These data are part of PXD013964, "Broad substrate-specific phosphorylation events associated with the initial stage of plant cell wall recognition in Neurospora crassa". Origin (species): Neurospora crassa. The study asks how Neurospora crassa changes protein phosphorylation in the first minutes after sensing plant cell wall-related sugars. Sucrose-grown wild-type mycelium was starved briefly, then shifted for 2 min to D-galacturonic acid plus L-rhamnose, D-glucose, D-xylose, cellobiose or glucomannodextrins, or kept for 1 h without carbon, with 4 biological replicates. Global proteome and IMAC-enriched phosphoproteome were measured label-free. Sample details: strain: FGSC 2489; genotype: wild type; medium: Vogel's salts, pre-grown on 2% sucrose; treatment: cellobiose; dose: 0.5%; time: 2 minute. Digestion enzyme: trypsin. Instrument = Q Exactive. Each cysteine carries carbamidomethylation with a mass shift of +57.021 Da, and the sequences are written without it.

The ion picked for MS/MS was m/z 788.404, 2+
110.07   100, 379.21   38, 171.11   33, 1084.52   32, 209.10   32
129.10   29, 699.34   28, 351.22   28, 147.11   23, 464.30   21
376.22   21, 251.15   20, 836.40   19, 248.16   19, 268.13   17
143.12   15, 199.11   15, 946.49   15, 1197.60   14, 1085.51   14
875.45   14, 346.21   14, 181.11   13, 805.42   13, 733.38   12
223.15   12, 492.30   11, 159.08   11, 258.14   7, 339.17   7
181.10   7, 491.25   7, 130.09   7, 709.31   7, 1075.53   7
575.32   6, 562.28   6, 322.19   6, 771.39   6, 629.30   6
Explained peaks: 147.11 [y1 +K]; 248.16 [y2 +T]; 376.22 [y4 +GA]; 491.25 [y5 +D]; 562.28 [y6 +A]; 699.34 [y7 +H]; 836.40 [y8 +H]; 1084.52 [y10 +TF]; 1197.60 [y11 +I]; 171.11 [b2 +GI]; 379.21 [b4 +AH]; 492.30 [b5 +I]; 629.30 [b12^2]; 129.10 [y1-18]; 130.09 [y1-17]; 143.12 [a2]; 351.22 [a4]; 464.30 [a5]; 181.11 [internal AH-28]; 209.10 [internal AH]; 223.15 [internal HI-28]; 251.15 [internal HI]; 322.19 [internal IAH]; 110.07 [H immonium]
Call: GIAHITFHHADGATK
Assignment confidence: 0.99
Could also be: -
Mods: none
Theoretical neutral mass: 1574.7954 Da
Explained intensity: 76%
Bonds covered: 11 of 14
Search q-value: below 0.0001
Source protein: RNA binding domain-containing protein (NCU01793, Q1K554)
Protein's organism: Neurospora crassa
Order taken from the database: G1-I2, A3-H4, T6-F7